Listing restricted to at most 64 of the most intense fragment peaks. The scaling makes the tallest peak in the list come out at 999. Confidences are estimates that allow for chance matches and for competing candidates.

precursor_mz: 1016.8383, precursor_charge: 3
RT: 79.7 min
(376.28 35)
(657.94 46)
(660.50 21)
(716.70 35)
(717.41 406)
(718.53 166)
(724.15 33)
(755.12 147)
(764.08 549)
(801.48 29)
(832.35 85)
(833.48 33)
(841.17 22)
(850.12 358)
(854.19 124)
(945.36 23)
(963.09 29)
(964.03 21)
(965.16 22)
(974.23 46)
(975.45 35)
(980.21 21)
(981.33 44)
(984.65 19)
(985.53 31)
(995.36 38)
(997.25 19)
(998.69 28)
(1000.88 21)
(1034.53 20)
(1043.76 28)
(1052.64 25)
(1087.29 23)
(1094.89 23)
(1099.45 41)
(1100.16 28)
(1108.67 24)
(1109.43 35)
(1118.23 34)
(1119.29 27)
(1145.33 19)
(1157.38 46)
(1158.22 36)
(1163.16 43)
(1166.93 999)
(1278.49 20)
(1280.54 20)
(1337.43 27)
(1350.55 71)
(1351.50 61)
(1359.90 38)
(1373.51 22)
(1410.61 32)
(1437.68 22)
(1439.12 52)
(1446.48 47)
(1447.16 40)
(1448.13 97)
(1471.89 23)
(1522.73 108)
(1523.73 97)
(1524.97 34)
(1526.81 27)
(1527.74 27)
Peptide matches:
  [TMT6plex]-TYTESYIARPDGDC[Carbamidomethyl]ASSLN[Deamidated]GGNIK[TMT6plex] | 98%
Mods: a TMT 6/10/11-plex tag on the N-terminus, carbamidomethylation on C14, deamidation on N19 and a TMT 6/10/11-plex tag on K24; Formula: C124[13C]8H208N32[15N]2O46S; Precursor mass error: +0.6 ppm; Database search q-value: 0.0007; Protein's organism: Homo sapiens; Neutral mass: 3047.493 Da; Order not shown by the fragments: T1-E4, S5-Y6, A8-D11, G12-D13, C14-S17, G21-I23
Explained peaks: y1 at 376.28, y4 at 660.50, y5 at 717.41, y5+i at 718.53, b11-H2O²⁺ at 755.12, b11²⁺ at 764.08, y6 at 832.35, y6+i at 833.48, b13²⁺ at 850.12, y7 at 945.36, b6 at 974.23, y17²⁺ at 981.33, b17²⁺ at 1052.64, b7 at 1087.29, y20²⁺ at 1163.16, b19²⁺ at 1166.93, y11 at 1350.55, y11+i at 1351.50, y13 at 1522.73, y13+i at 1523.73, b11 at 1526.81, b11+i at 1527.74

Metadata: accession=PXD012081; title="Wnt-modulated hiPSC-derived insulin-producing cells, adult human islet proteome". The sample material stems from Homo sapiens. The sample: run type: fraction series; material: hiPSC-derived pancreatic endocrine cells and adult pancreatic islets (mixed in TMT pool); extract: basic pH reversed-phase peptide fraction. The protease here was trypsin. MS2 spectra: CID, acquired on Orbitrap Fusion. The fragment scans are low resolution (about ±0.5 m/z).